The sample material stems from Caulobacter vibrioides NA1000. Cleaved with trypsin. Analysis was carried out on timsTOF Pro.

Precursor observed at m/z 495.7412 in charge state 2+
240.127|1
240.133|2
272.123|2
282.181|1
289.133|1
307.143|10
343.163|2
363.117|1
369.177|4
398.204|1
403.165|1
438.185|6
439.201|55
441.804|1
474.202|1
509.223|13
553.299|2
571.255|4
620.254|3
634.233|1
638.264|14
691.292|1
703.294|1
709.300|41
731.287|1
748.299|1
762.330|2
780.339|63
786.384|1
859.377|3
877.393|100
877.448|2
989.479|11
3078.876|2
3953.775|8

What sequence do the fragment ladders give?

In neutral form, the 2+ precursor at m/z 495.7412 has a mass of 989.468 Da.

From a start of water plus a proton (19.018), the y ions read from the C-terminal end:
y2 307.143: +288.125 = a gap that could be C(+57.02) + K
y3 438.185: +131.042 = M
y4 509.223: +71.038 = A
y5 638.264: +129.041 = E
y6 709.300: +71.036 = A
y7 780.339: +71.039 = A
y8 877.393: +97.054 = P
From: last y ion; to: whole peptide (MH+); difference: 113.08 = L/I

b ions: N-terminus first, starting mass one proton (1.007):
b ion 282.181: +281.174 = unidentified residues
b ion 553.299: +271.118 = a gap that could be D + R
The gap from the last b ion to the whole peptide (MH+, less water) is 419.17, which corresponds to unidentified residues

These singly charged ions give only part of the sequence: LPAAEAM[288.125 Da]. Leu and Ile weigh the same, so both are written L.

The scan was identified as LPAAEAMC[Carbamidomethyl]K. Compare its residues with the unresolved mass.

The gap of 288.125 is C[Carbamidomethyl]K, calculated 288.126.
Whole peptide: calculated 989.467 Da, measured 989.468.

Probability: 99%
Explained peaks: 240.133 = internal-PAA; 272.123 = internal-AAE; 282.181 = b3; 289.133 = y2-H2O; 307.143 = y2; 343.163 = internal-AAEA; 363.117 = internal-AMC[Carbamidomethyl]; 369.177 = internal-PAAE; 403.165 = internal-AEAM; 438.185 = y3; 439.201 = y8^2; 509.223 = y4; 553.299 = b6; 571.255 = internal-PAAEAM; 620.254 = y5-H2O; 638.264 = y5; 691.292 = y6-H2O; 709.300 = y6; 762.330 = y7-H2O; 780.339 = y7; 859.377 = y8-H2O; 877.393 = y8